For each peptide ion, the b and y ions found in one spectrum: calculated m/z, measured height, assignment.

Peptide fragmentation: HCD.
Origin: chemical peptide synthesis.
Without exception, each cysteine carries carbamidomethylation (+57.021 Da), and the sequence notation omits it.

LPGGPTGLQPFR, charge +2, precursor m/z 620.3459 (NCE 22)
175.119; 20 = y1
211.144; 60 = b2
268.166; 20 = b3
325.187; 60 = b4
419.240; 110 = y3
458.256; 30 = y8 2+
486.767; 20 = y9 2+
515.277; 40 = y10 2+
523.287; 20 = b6
547.299; 40 = y4
563.804; 999 = y11 2+
580.309; 10 = b7
660.383; 20 = y5
693.393; 20 = b8
717.404; 40 = y6
821.452; 50 = b9
915.505; 60 = y8
972.526; 20 = y9
1029.548; 110 = y10
1065.573; 10 = b11
1126.600; 10 = y11

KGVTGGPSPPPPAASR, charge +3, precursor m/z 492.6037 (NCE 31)
175.119; 30 = y1
251.143; 40 = y5 2+
285.192; 20 = b3
299.171; 10 = b7 2+
299.669; 260 = y6 2+
333.188; 10 = y3
342.687; 50 = b8 2+
348.195; 340 = y7 2+
386.240; 20 = b4
391.214; 120 = b9 2+
396.722; 400 = y8 2+
404.225; 30 = y4
439.740; 40 = b10 2+
440.238; 20 = y9 2+
443.261; 20 = b5
488.267; 10 = b11 2+
500.283; 240 = b6
501.278; 549 = y5
598.331; 999 = y6
684.367; 909 = b8
695.383; 739 = y7
781.420; 30 = b9
792.436; 140 = y8
878.473; 10 = b10
879.468; 30 = y9

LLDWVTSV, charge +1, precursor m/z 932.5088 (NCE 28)
205.118; 60 = y2
227.175; 120 = b2
306.166; 120 = y3
342.202; 999 = b3
405.234; 70 = y4
528.282; 729 = b4
591.314; 60 = y5
627.350; 719 = b5
728.398; 280 = b6
815.430; 120 = b7

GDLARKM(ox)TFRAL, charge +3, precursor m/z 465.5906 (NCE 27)
132.102; 20 = y1
173.056; 190 = b2
286.140; 70 = b3
359.240; 20 = y3
377.699; 20 = y6 2+
394.708; 40 = b7 2+
441.747; 40 = y7 2+
506.309; 80 = y4
513.278; 20 = b5
519.797; 160 = y8 2+
555.316; 999 = y9 2+
607.356; 120 = y5
611.858; 619 = y10 2+
641.373; 60 = b6
669.372; 30 = y11 2+
754.392; 20 = y6

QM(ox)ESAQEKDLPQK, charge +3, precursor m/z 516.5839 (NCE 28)
147.113; 133 = y1
275.171; 20 = y2
276.101; 41 = b2
364.719; 41 = y6 2+
372.224; 194 = y3
429.240; 51 = y7 2+
485.308; 133 = y4
493.269; 102 = y8 2+
528.788; 285 = y9 2+
532.222; 31 = b9 2+
563.213; 20 = b5
572.304; 612 = y10 2+
588.764; 31 = b10 2+
600.335; 112 = y5
636.825; 999 = y11 2+
701.319; 31 = b12 2+
710.343; 82 = y12 2+
728.430; 41 = y6
857.473; 41 = y7

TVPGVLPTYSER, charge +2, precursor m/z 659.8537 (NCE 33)
175.119; 50 = y1
201.123; 50 = b2
376.682; 40 = y6 2+
391.194; 10 = y3
433.224; 20 = y7 2+
554.257; 20 = y4
559.796; 210 = y10 2+
655.305; 50 = y5
752.357; 999 = y6
865.441; 250 = y7
964.510; 80 = y8
1021.531; 160 = y9
1118.584; 250 = y10

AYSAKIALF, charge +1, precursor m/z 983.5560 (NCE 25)
235.108; 30 = b2
322.140; 40 = b3
393.177; 130 = b4
521.272; 220 = b5
591.386; 80 = y5
634.356; 739 = b6
662.424; 40 = y6
705.393; 769 = b7
749.456; 40 = y7
818.477; 999 = b8